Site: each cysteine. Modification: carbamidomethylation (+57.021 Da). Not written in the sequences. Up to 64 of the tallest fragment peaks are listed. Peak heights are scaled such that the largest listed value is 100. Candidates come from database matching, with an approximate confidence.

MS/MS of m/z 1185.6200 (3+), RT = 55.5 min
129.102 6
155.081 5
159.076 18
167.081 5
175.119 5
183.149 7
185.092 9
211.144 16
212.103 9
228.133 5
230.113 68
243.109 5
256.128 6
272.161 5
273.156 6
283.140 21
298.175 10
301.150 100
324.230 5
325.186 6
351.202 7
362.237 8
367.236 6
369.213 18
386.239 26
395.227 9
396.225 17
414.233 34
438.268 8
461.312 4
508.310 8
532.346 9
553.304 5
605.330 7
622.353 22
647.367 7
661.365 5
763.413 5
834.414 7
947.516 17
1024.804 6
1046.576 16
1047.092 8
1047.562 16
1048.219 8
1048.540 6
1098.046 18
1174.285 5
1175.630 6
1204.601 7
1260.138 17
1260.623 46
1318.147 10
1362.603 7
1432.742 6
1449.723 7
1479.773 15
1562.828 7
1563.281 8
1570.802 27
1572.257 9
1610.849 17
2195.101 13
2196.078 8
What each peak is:
- 362.24: y3 +SKK
- 461.31: y4 +V
- 532.35: y5 +A
- 647.37: y6 +D
- 1204.60: y10
- 1260.14: y21^2+
- 1570.80: y27^2+
- 159.08: b2 +SA
- 230.11: b3 +A
- 301.15: b4 +A
- 414.23: b5 +L
- 129.10: y1-H2O
- 212.10: b3-H2O
- 283.14: b4-H2O
- 396.23: b5-H2O
- 273.16: a4
- 386.24: a5
- 167.08: internal PS-H2O
- 183.15: internal LP-CO
- 185.09: internal PS
- 211.14: internal LP
- 228.13: internal LN
- 243.11: internal NQ
- 298.18: internal LPS
- 324.23: internal PIL
- 325.19: internal LNP
- 369.21: internal ALPS
- 395.23: internal LPSP
- 438.27: internal PILN
- 508.31: internal PSPIL
- 622.35: internal PSPILN
Best match: SAAALPSPILNPDIPYNQLFINNEWQDAVSKK via the M+1 peak [30%]; or SAAALPSPILNPDIPYNQLFIN[Deamidated]NEWQDAVSKK [25%]; or SAAALPSPILNPDIPYN[Deamidated]QLFINNEWQDAVSKK [20%]; or SAAALPSPILNPDIPYNQ[Deamidated]LFINNEWQDAVSKK [10%]
Protein match: Aldehyde dehydrogenase X, mitochondrial (ALDH1B1, P30837)
Protein positions: 21-52
Protein's organism: Homo sapiens

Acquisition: This one is from Homo sapiens. Fragmentation = HCD.